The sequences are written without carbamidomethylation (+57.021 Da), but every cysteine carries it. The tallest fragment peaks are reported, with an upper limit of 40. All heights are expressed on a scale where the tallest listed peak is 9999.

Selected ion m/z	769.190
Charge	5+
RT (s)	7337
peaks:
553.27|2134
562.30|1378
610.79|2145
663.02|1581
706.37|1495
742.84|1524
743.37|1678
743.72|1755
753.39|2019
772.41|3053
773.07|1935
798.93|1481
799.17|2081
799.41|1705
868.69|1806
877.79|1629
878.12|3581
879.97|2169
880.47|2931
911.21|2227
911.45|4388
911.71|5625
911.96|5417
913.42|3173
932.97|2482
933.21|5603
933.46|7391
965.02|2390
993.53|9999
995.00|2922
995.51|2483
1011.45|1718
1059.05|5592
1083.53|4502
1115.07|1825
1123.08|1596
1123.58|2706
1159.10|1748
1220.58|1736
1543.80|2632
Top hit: LSGDYNPLHVDPAFAQMGGLSKPILHGLCSLGYSAR (fairly high, 90%)
Mods: only the fixed ones; Share of listed intensity explained: 49%; Bond coverage: 12 of 35; From protein: Peroxisomal multifunctional enzyme type 2 (NEMVEDRAFT_v1g217427, A7STV7); Protein's organism: Nematostella vectensis; Precursor neutral mass: 3840.914 Da
Explained peaks: 553.27 (y5); 753.39 (y7); 913.42 (y8); 1083.53 (y10); 1220.58 (y11); 610.79 (y11^2+); 1543.80 (y14); 772.41 (y14^2+); 879.97 (y16^2+); 965.02 (y18^2+); 993.53 (y19^2+); 1059.05 (y20^2+); 706.37 (y20^3+); 1123.08 (y21^2+); 877.79 (y25^3+); 562.30 (internal PLHVD); 878.12 (y25^3+ iso1); 880.47 (y16^2+ iso1); 1123.58 (y21^2+ iso1)

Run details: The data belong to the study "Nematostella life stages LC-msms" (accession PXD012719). The sample was taken from Nematostella vectensis. The proteins underwent trypsin digestion. Measured on Q Exactive (HCD).